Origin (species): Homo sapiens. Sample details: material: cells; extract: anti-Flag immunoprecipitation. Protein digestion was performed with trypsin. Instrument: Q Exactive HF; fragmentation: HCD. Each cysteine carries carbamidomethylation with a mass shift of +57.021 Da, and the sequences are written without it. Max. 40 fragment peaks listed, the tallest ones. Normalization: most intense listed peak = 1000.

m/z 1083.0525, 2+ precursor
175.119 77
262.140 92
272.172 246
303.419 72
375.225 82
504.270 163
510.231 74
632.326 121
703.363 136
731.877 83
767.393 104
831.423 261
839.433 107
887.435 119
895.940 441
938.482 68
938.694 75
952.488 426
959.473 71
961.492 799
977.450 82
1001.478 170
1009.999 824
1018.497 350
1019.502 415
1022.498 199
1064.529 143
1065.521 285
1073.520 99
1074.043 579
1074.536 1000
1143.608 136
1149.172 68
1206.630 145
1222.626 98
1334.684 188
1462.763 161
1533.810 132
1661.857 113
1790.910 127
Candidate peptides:
1. KDHENRLEALQQAQEIDK (firm)
Modifications: none; Precursor mass error: +1.5 ppm; Share of listed intensity explained: 73%; Bond coverage: 11 of 17; Protein's organism: Homo sapiens; Measured neutral mass: 2164.090 Da; Order not shown by the fragments: K1-D2, H3-E4, N5-E8, A9-L10
Matched peaks: y2 262.140, y3 375.225, y4 504.270, b4 510.231, y5 632.326, y6 703.363, b12++ 731.877, b13++ 767.393, y7 831.423, b15-NH3++ 887.435, b15++ 895.940, b16++ 952.488, y8 959.473, y16++ 961.492, b17-NH3++ 1001.478, b17++ 1009.999, b8 1022.498, precursor-H2O++ 1074.043, precursor-NH3++ 1074.536, y10 1143.608, b10 1206.630, b11 1334.684, b12 1462.763, b14 1661.857